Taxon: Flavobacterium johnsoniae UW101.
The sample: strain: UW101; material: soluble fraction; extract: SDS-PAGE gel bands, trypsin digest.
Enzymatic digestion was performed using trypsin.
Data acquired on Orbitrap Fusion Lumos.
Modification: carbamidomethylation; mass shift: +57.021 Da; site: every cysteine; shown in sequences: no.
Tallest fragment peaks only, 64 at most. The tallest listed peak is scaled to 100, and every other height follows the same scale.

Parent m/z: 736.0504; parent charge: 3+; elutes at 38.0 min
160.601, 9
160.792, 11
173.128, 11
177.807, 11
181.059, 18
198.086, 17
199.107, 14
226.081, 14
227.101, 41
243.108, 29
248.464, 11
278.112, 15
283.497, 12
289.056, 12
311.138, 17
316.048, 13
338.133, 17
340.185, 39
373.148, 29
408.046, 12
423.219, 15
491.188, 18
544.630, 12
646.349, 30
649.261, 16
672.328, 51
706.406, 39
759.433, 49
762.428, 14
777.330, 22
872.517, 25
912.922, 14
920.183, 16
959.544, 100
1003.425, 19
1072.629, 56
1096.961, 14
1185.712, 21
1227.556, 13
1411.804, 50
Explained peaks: 646.349: y5, 759.433: y6, 872.517: y7, 959.544: y8, 1072.629: y9, 1185.712: y10, 1411.804: y12, 706.406: y12^2+, 243.108: b2, 226.081: b2-NH3, 373.148: b3-NH3, 649.261: b5-H2O, 777.330: b6-H2O, 1003.425: b8-H2O, 199.107: int(PE-CO), 227.101: int(PE), 278.112: int(YN), 311.138: int(FY), 340.185: int(PEI)
Peptide call: QNFYNQPEIISLLEQNKK
Reliability: 0.90
Close rivals: none found
Modified residues: none; Elemental formula: C99H156N26O31; Matched intensity: 66%; Bonds covered: 8 of 17; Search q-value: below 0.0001; From protein: LAO/AO transport system ATPase (Fjoh_5021, A5F9V3); Precursor neutral mass: 2205.129 Da